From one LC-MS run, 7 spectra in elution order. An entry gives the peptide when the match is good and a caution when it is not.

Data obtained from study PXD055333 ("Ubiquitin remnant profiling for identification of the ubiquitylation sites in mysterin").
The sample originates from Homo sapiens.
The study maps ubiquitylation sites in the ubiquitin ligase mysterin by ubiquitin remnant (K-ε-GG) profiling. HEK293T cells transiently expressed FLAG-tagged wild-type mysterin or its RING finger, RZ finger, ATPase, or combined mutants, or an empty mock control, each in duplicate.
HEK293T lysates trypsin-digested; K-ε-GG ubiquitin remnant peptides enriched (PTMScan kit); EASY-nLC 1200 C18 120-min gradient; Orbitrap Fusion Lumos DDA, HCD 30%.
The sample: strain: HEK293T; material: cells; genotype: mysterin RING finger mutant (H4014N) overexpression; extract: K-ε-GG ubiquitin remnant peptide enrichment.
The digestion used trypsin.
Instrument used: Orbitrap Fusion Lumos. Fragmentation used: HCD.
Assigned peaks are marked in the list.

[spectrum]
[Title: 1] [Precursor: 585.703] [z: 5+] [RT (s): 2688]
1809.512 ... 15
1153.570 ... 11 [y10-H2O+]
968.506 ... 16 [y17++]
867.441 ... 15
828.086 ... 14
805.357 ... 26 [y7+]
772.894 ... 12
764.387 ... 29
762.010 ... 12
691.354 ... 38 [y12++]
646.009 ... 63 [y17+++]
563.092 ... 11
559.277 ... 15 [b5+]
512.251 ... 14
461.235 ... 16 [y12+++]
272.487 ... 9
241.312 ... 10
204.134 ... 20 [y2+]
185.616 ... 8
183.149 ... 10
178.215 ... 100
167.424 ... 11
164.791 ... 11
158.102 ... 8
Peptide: KSDLDTSK[GG]PLSEKPITHKVEEEDGK
Confidence: low
Other candidates: K[GG]SDLDTSKPLSEKPITHKVEEEDGK, very low
Observed mass: 2923.479 Da

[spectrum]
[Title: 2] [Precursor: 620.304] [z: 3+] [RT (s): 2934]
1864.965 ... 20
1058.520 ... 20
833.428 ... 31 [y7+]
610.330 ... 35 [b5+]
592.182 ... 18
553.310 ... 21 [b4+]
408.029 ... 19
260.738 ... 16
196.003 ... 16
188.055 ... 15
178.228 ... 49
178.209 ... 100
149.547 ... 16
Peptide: K[GG]PNVGC[Carbamidomethyl]QQDSEELLK
Confidence: low
Observed mass: 1857.890 Da

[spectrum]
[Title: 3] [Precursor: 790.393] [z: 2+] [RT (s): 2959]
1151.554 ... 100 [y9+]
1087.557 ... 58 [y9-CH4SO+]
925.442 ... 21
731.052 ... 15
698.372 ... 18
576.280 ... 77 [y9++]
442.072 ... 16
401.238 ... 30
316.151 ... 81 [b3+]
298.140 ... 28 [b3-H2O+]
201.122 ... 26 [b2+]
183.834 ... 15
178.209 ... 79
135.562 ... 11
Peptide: LSDIPEGK[GG]NM[Oxidation]AFK
Confidence: high
Share of listed intensity explained: 64%
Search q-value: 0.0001
Observed mass: 1578.771 Da
Stretches of unproven order: L1-S2, P5-K13

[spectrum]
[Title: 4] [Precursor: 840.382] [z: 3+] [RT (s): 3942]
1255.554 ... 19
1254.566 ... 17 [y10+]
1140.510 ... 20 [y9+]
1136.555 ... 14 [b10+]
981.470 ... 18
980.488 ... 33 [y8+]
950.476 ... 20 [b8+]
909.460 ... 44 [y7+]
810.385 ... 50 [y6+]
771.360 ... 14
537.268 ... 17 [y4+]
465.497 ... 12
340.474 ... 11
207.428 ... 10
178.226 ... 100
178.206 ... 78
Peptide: HGEK[GG]GIDVDAENC[Carbamidomethyl]AVC[Carbamidomethyl]IENFK
Confidence: high
Share of listed intensity explained: 45%
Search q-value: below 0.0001
Organism: Homo sapiens
Observed mass: 2518.124 Da
Stretches of unproven order: H1-V8, D9-A10, C16-I17, E18-K21

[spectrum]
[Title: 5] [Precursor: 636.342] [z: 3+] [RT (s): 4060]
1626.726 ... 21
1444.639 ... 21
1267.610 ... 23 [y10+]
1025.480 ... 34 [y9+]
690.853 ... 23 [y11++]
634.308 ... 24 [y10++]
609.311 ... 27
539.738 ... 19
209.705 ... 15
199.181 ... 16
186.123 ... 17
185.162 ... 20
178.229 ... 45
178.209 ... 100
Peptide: ISNIVIK[GG]DDVASEVYK
Confidence: low
Observed mass: 1906.004 Da

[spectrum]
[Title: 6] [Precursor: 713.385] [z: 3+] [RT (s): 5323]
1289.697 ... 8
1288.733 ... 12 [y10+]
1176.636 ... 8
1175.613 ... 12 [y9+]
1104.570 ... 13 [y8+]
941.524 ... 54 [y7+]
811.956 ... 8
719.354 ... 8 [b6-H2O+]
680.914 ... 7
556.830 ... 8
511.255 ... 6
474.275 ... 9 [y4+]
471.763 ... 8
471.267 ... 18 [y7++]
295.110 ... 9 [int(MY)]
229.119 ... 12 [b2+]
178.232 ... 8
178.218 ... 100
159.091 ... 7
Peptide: IDTLMYLLAYPQK[GG]PMVK
Confidence: high
Share of listed intensity explained: 47%
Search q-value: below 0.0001
Organism: Homo sapiens
Observed mass: 2137.133 Da
Stretches of unproven order: I1-D2, T3-L7, P11-K13, P14-K17

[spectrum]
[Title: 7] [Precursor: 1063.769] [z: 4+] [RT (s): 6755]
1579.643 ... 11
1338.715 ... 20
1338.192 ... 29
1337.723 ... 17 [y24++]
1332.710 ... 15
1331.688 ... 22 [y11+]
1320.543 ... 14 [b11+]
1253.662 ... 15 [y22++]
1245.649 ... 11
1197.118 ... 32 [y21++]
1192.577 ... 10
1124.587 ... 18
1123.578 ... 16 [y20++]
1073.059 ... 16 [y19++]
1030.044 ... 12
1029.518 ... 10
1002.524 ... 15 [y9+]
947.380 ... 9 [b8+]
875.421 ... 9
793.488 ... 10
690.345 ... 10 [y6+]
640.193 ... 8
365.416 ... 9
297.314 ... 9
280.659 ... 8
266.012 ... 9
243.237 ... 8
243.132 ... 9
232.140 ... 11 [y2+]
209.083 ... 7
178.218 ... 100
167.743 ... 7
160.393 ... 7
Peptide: TTDEELEEMLESGNPAIFTSGIIDSQISK[GG]QALSEIEGR
Confidence: high
Share of listed intensity explained: 35%
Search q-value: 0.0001
Organism: Homo sapiens
Observed mass: 4251.047 Da
Stretches of unproven order: T1-E8, M9-E11, S12-N14, P15-A16, S20-I27, S28-K29, Q30-L32, S33-E36, G37-R38